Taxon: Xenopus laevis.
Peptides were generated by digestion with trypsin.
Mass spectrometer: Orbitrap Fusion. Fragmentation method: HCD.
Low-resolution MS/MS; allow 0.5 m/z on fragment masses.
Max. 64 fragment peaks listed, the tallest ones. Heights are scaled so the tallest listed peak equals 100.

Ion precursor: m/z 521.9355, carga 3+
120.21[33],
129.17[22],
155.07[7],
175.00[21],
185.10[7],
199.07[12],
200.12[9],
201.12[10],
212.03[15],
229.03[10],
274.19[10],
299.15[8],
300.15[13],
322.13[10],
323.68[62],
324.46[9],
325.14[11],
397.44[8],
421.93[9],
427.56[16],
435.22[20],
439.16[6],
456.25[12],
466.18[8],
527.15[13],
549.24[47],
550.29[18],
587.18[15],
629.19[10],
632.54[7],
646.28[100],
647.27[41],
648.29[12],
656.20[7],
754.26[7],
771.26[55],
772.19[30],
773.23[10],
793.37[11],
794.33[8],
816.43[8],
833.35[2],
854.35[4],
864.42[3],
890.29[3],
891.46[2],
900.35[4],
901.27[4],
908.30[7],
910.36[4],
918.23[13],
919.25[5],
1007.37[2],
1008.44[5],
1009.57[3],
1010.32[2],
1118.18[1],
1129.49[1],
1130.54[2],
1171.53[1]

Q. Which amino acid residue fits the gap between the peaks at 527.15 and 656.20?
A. A difference of 129.05 is observed; it matches glutamate (E), residue mass 129.04.

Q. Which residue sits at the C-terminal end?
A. Arginine, written R.

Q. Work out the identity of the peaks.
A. 175.00 (y1); 322.13 (y2); 435.22 (y3); 549.24 (y4); 646.28 (y5); 323.68 (y5^2+); 793.37 (y6); 397.44 (y6^2+); 908.30 (y7); 456.25 (b4); 229.03 (b4^2+); 527.15 (b5); 656.20 (b6); 771.26 (b7); 918.23 (b8); 1129.49 (b10); 629.19 (y5-17); 325.14 (b3-17); 439.16 (b4-17); 754.26 (b7-17); 900.35 (b8-18); 120.21 (imm F); 550.29 (y4 M+1); 647.27 (y5 M+1); 772.19 (b7 M+1); 919.25 (b8 M+1)

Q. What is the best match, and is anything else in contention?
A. KVNNAEDFPNLFR [99%]

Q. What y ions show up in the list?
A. y1, y2, y3, y4, y5, y6 and y7.